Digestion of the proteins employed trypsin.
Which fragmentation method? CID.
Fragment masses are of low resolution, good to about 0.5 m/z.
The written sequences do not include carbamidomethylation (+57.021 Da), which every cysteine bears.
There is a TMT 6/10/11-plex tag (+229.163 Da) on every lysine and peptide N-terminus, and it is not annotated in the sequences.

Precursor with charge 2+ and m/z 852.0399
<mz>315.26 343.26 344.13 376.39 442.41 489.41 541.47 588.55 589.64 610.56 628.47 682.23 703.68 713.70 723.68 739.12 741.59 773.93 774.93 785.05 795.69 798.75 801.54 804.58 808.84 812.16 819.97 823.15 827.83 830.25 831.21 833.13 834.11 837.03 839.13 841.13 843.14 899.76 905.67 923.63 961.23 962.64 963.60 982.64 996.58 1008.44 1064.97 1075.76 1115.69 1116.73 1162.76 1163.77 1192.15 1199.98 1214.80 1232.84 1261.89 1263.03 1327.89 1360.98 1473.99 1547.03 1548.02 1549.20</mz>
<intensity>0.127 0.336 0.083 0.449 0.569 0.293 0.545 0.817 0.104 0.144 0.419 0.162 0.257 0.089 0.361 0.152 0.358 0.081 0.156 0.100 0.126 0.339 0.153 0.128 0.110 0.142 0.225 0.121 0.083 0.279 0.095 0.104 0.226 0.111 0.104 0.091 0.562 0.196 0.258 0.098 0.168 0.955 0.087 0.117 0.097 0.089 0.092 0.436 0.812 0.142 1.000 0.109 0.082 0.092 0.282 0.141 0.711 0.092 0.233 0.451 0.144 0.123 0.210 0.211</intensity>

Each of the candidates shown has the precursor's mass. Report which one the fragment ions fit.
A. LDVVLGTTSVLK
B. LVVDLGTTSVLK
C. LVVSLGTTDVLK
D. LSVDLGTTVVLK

Answer: C
Match counts for b and y ions: 8 for A, 12 for B, 21 for C and 8 for D.

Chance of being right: 99%
Assignments: 1162.76 y9+; 962.64 y7+; 588.55 y3+; 1115.69 b9+; 1261.89 y10+; 442.41 b2+; 843.14 precursor-H2O++; 541.47 b3+; 1360.98 y11+; 376.39 y1+; 1075.76 y8+; 628.47 b4+; 741.59 b5+; 798.75 b6+; 343.26 b1+; 489.41 y2+; 1214.80 b10+; 905.67 y6+; 703.68 y4+; 1327.89 b11+; 899.76 b7+; 610.56 b4-H2O+; 1116.73 b9+ isotope; 804.58 y5+; 315.26 a1+; 982.64 b8-H2O+; 1163.77 y9+ isotope; 589.64 y3+ isotope; 1263.03 y10+ isotope; 963.60 y7+ isotope